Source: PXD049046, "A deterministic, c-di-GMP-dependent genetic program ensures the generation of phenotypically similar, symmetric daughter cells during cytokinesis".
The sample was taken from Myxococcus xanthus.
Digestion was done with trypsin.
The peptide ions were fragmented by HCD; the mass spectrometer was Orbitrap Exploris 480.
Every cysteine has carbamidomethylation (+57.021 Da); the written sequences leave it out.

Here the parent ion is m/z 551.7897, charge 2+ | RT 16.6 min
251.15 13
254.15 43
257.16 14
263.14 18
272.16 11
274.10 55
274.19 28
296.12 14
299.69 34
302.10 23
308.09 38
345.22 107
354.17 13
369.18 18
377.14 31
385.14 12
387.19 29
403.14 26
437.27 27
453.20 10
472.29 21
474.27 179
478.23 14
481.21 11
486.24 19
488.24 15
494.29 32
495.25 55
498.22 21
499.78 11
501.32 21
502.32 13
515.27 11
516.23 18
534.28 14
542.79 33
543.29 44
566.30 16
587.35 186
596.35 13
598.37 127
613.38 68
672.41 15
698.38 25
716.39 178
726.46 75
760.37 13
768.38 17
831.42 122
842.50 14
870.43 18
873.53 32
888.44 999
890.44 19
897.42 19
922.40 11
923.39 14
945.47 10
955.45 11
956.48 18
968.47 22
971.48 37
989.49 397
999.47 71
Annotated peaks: [(274.19, "y2"), (345.22, "y3"), (474.27, "y4"), (587.35, "y5"), (716.39, "y6"), (831.42, "y7"), (888.44, "y8"), (989.49, "y9"), (495.25, "y9(2+)"), (272.16, "b3"), (387.19, "b4"), (516.23, "b5"), (257.16, "y2-17"), (698.38, "y6-18"), (870.43, "y8-18"), (971.48, "y9-18"), (486.24, "y9-18(2+)"), (254.15, "b3-18"), (369.18, "b4-18"), (498.22, "b5-18"), (488.24, "a5"), (542.79, "precursor-18(2+)"), (274.10, "int TGD"), (302.10, "int GDE"), (403.14, "int TGDE"), (543.29, "precursor-18(2+) M+1")]
Call: LTGDELEAVR
Est. probability: 99%
Mods: none; Theoretical neutral mass: 1101.5666 Da; Share of listed intensity explained: 74%; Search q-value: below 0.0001; Protein's organism: Myxococcus xanthus; Residues whose order the peaks leave open: V9-R10